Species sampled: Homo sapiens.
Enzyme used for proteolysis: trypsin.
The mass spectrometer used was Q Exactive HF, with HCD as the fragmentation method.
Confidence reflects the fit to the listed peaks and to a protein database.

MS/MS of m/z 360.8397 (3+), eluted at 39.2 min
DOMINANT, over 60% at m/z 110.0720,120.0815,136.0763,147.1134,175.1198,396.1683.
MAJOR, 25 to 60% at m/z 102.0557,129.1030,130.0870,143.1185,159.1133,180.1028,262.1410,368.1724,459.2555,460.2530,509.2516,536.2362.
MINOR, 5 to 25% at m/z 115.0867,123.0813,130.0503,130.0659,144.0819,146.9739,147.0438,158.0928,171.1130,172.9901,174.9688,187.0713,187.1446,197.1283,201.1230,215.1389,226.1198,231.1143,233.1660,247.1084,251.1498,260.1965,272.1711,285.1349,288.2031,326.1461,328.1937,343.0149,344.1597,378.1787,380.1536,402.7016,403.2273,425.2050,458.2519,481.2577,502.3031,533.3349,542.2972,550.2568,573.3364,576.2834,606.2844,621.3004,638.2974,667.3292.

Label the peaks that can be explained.
147.1134 [y1+ +K] | 262.1410 [y2+ +D] | 425.2050 [y3+ +Y] | 667.3292 [y5+ +LE] | 402.7016 [y6++ +H] | 129.1030 [y1-H2O+] | 130.0870 [y1-NH3+] | 536.2362 [y4-H2O+] | 396.1683 [b3-H2O+] | 509.2516 [b4-H2O+] | 638.2974 [b5-H2O+] | 102.0557 [a1+] | 251.1498 [int(HL)] | 285.1349 [int(FH)] | 110.0720 [imm(H)] | 120.0815 [imm(F)] | 136.0763 [imm(Y)]

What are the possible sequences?
EFHLEYDK (0.99)

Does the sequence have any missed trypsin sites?
Missed cleavages: none.

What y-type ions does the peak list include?
y1, y2, y3, y5 and y6.